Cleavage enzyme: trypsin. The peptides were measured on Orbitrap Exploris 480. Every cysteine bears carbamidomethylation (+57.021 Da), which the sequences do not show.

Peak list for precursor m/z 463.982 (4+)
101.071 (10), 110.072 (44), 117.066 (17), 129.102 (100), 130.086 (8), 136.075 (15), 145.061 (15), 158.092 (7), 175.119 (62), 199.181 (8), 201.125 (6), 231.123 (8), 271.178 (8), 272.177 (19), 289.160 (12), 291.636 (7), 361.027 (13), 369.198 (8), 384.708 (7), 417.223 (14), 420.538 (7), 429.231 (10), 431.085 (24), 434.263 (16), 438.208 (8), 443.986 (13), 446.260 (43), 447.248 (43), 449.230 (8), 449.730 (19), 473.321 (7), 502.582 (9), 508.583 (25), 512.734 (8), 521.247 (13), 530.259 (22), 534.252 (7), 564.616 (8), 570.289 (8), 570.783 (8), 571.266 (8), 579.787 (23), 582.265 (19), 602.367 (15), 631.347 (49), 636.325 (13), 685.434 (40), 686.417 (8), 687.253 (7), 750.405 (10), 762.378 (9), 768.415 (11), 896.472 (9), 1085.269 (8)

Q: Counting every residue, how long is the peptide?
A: 16 residues.

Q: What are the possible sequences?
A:
1. GSGKHDLVM(diox)QHTLQNR, probability 0.90

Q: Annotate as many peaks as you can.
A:
101.071	imm. Q
110.072	imm. H
117.066	a2
145.061	b2
158.092	y1-17
175.119	y1
289.160	y2
291.636	b6^2
384.708	y6^2
417.223	y3
438.208	internal GKHD
449.230	b5-18
449.730	y15^4
508.583	y12^3
521.247	y8-18^2
530.259	y8^2
534.252	b10-18^2
570.289	y14^3
570.783	y9-18^2
571.266	y9-17^2
579.787	y9^2
582.265	b6
631.347	y5
636.325	y10^2
750.405	y6-18
762.378	y12^2
768.415	y6
896.472	y7